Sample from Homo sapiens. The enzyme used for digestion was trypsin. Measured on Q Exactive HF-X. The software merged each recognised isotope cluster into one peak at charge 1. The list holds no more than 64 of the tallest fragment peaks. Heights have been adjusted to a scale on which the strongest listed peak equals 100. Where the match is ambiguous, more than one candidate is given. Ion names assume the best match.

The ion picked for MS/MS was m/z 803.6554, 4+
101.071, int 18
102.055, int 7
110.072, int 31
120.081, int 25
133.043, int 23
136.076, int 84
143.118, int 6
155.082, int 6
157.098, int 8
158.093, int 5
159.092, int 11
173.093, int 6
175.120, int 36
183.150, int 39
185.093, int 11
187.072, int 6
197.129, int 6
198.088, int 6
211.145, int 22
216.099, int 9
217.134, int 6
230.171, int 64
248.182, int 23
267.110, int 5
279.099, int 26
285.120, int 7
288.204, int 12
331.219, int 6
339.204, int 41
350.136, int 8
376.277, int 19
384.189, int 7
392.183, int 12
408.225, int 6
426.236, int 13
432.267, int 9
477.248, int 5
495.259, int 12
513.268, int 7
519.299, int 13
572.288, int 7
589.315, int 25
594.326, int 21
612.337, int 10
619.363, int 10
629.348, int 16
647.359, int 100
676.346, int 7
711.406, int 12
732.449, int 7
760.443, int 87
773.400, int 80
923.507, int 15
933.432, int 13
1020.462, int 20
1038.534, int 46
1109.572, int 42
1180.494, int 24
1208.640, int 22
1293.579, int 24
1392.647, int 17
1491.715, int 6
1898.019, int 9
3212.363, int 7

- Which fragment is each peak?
  y1+ +R = 175.12 | y5+ = 589.32 | y6+ +S = 676.35 | y7+ +P = 773.40 | y8+ +C(+57.02) = 933.43 | y9+ +S = 1020.46 | y10+ +C(+57.02) = 1180.49 | y11+ +L = 1293.58 | y12+ +V = 1392.65 | y13+ +V = 1491.72 | b1+ +(+229.16)-T = 331.22 | b2+ +T = 432.27 | b3+ +S = 519.30 | b4+ +Q = 647.36 | b5+ +L = 760.44 | b6+ +Y = 923.51 | b7+ +D = 1038.53 | b8+ +A = 1109.57 | b9+ +V = 1208.64 | y1-NH3+ = 158.09 | y5-NH3+ = 572.29 | b4-H2O+ = 629.35 | a4+ = 619.36 | a5+ = 732.45 | int(PS-CO) = 157.10 | int(PI-CO) = 183.15 | int(PS) = 185.09 | int(DA) = 187.07 | int(VP) = 197.13 | int(SQ-H2O) = 198.09 | int(PI) = 211.15 | int(SQ) = 216.10 | int(YD) = 279.10 | int(PIQ) = 339.20 | int(YDA) = 350.14 | int(LYD) = 392.18 | int(PIQS) = 426.24 | int(PIQSS) = 513.27 | int(PIQSSV) = 612.34 | Q immonium = 101.07 | C(cam) immonium = 133.04 | Y immonium = 136.08 | tag ion = 230.17

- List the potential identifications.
  (+229.16)-TTSQLYDAVPIQSSVVLC(+57.02)SC(+57.02)PSPSMVR
How sure: confident
Next best: none close